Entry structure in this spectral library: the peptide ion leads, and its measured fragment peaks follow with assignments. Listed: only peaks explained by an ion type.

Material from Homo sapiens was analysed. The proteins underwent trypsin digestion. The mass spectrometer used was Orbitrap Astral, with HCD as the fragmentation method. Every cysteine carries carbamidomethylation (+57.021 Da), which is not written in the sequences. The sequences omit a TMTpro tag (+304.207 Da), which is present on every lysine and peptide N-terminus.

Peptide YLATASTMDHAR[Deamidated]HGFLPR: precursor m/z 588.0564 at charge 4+
110.0710 <361> (Imm-H)
175.1179 <88> (y1+)
209.1021 <73> (int HA)
255.1453 <145> (y2-NH3+)
272.1704 <179> (y2+)
305.2135 <113> (cleaved tag)
363.7035 <267> (y6++)
385.2548 <95> (y3+)
440.2835 <247> (a1+)
468.2763 <999> (b1+)
477.7654 <91> (y8++)
532.3210 <77> (y4+)
537.7807 <156> (y9-NH3++)
546.2960 <139> (y9++)
581.3616 <776> (b2+)
595.2959 <74> (y10-NH3++)
652.3996 <595> (b3+)
660.8132 <97> (y11-NH3++)
711.3403 <148> (y12-NH3++)
726.4025 <882> (y6+)
735.4333 <194> (b4-H2O+)
753.4442 <254> (b4+)
754.8536 <116> (y13-NH3++)
866.4710 <114> (y7-NH3+)
911.5205 <182> (b6+)
937.5060 <80> (y8-NH3+)
954.5320 <127> (y8+)
Assignment confidence: fairly confident, 90%